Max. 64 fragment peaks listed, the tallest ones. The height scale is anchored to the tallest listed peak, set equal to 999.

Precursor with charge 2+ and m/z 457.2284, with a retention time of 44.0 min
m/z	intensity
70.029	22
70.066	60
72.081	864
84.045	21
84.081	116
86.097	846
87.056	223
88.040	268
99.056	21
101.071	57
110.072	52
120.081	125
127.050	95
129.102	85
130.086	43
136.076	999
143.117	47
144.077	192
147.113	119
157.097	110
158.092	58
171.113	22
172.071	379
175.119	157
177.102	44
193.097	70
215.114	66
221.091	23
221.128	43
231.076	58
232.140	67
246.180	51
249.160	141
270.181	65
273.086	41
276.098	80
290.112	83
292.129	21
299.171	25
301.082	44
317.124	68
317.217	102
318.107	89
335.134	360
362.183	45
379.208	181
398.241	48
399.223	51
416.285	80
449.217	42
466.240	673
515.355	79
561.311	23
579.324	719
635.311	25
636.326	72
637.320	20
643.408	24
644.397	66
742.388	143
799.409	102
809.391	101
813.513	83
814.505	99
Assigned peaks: 136.08: Y immonium; 86.10: L/I immonium; 579.32: y5; 466.24: y4; 172.07: b2; 335.13: b3; 87.06: a1; 144.08: a2; 379.21: y3; 175.12: y1; 742.39: y6; 120.08: F immonium; 799.41: y7; 318.11: b3-17; 193.10: internal GY-28; 317.12: b3-18; 232.14: y2; 215.11: y2-17; 158.09: y1-17; 362.18: y3-17; 449.22: y4-17; 221.09: internal GY; 561.31: y5-18; 292.13: internal SFG
Sequence: NGYLSFGR
Confidence in the match: 0.99
Formula: C41H60N12O12; Error: -3.4 ppm; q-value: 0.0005; Residues the ladder does not order: none
Probable co-eluting peptide: VGLQVVAVK [z=2] - 147.11: y1; 157.10: b2; 246.18: y2; 270.18: b3; 317.22: y3; 398.24: b4; 416.29: y4; 515.36: y5; 643.41: y6; 813.51: y8

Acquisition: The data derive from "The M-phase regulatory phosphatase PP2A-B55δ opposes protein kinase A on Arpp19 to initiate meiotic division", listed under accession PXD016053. The sample comes from Xenopus laevis. Proteins were digested with trypsin. The instrument was Q Exactive Plus.